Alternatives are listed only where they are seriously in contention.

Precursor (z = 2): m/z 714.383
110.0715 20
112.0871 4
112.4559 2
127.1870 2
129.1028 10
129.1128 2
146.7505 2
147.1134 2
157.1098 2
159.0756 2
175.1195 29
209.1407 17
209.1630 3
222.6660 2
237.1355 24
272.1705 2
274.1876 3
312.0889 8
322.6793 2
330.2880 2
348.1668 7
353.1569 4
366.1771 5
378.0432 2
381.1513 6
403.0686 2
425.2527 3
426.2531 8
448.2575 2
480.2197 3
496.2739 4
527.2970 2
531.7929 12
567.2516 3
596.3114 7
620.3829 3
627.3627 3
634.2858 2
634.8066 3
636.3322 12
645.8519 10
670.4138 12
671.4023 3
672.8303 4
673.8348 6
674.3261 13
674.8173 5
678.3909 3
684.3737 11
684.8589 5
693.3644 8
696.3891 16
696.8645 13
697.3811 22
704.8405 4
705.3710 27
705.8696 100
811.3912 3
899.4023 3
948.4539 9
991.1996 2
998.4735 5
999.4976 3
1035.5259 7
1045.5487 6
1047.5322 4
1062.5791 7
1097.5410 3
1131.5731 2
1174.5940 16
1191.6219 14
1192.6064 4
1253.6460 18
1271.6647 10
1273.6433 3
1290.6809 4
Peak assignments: 175.1195 -> y1 +R | 1062.5791 -> y9 | 531.7929 -> y9++ | 1191.6219 -> y10 +E | 596.3114 -> y10++ | 1290.6809 -> y11 +V | 645.8519 -> y11++ | 237.1355 -> b2 +HV | 366.1771 -> b3 +E | 567.2516 -> b5 +SN | 899.4023 -> b8 +GFQ | 998.4735 -> b9 +V | 1097.5410 -> b10 +V | 1253.6460 -> b11 +R | 157.1098 -> y1-H2O | 1045.5487 -> y9-NH3 | 1174.5940 -> y10-NH3 | 348.1668 -> b3-H2O | 209.1407 -> a2 | 705.3710 -> parent-H2O++ | 705.8696 -> parent-NH3++ | 110.0715 -> imm(H) | 112.0871 -> imm(R-NH3) | 129.1128 -> imm(R)
Peptide: HVESNGFQVVRR (prob. 0.99)
Modified residues: none | Calculated mass: 1426.7429 Da | Observed mass: 1426.751 Da
Likely interfering peptide: DAGHVHFTDTTAR/2 at m/z 714.34, with 381.1513 -> b4 | 480.2197 -> b5 | 811.3912 -> y7 | 948.4539 -> y8

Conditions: Organisms in this study: Nitratidesulfovibrio vulgaris str. Hildenborough and Methanococcus maripaludis S2. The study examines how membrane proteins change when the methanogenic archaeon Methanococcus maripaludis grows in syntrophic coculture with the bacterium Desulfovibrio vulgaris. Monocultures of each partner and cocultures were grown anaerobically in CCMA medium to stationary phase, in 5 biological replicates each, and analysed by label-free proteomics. Stationary-phase cells pelleted, washed, sonicated in Tris; 100 µg protein reduced, alkylated and trypsin-digested by protein aggregation capture; peptides analysed by EASY nanoLC1000 with Orbitrap Exploris 480 MS/MS, label-free. Proteins were proteolysed with trypsin. Run on Orbitrap Exploris 480, fragmented with HCD.